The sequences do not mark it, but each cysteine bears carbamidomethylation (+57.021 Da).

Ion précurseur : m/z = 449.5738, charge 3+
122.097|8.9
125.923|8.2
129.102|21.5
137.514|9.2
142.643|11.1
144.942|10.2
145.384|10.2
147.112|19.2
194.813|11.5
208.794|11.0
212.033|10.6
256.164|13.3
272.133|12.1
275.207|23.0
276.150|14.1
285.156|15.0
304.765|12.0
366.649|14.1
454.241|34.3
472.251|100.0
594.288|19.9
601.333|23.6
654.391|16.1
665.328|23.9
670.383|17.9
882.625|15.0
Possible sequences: {"RDLSPLAGM[Oxidation]DKK": "very strong"}
Elemental formula: C56H99N17O19S
Error: -2.1 ppm
Share of listed intensity explained: 63%
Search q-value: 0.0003
Source protein: Small ribosomal subunit protein uS3 (rpsC, A5FMZ4)
Location: 210-221
Observed mass: 1345.700 Da
Stretches of unproven order: R1-D2, L3-S4, G8-D10
Identified fragments: y1-H2O 129.102 | y1 147.112 | b2 272.133 | y2 275.207 | b5-H2O 2+ 276.150 | b5 2+ 285.156 | b4-H2O 454.241 | b4 472.251 | y5 594.288 | y6-CH4SO 601.333 | y6 665.328

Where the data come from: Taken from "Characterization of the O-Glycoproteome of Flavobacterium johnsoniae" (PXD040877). organism=Flavobacterium johnsoniae UW101. The sample: strain: UW101; extract: SDS-PAGE gel bands, trypsin digest. The protease here was trypsin. Instrument | Orbitrap Fusion Lumos.